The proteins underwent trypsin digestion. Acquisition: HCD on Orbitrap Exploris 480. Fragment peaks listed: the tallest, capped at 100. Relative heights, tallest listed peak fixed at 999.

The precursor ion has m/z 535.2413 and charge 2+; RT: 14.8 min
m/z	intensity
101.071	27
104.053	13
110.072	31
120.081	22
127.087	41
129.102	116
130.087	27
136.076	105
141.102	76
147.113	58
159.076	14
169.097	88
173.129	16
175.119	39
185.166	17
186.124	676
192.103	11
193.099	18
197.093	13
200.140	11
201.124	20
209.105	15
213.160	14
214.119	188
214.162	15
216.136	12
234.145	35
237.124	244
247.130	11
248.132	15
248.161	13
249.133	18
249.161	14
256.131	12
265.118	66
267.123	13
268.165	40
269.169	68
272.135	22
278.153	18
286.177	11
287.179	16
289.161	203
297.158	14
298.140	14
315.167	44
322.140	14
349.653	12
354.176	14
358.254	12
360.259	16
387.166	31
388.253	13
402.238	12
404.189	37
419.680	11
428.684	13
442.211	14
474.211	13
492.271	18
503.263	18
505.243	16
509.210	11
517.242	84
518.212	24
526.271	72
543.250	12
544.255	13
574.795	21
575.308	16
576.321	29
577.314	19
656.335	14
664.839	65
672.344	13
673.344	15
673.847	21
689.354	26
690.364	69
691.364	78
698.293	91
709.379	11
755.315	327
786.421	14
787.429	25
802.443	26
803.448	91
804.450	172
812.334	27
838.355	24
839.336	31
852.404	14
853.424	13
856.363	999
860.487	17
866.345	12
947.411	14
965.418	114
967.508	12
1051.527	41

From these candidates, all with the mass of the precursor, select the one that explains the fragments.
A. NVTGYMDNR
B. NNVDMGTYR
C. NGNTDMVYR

Best fit: A

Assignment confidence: 0.99
Assigned peaks: 104.053 -> imm M, 136.076 -> imm Y, 159.076 -> int. TG, 173.129 -> int. VT-CO, 175.119 -> y1, 186.124 -> a2, 197.093 -> b2-NH3, 201.124 -> int. VT, 214.119 -> b2, 272.135 -> y2-NH3, 289.161 -> y2, 297.158 -> b3-H2O, 298.140 -> b3-NH3, 315.167 -> b3, 322.140 -> int. TGY, 349.653 -> y5++, 354.176 -> b4-H2O, 387.166 -> y3-NH3, 404.189 -> y3, 419.680 -> y7-H2O++, 428.684 -> y7++, 517.242 -> b5-H2O, 698.293 -> y5, 755.315 -> y6, 838.355 -> y7-H2O, 839.336 -> y7-NH3, 856.363 -> y7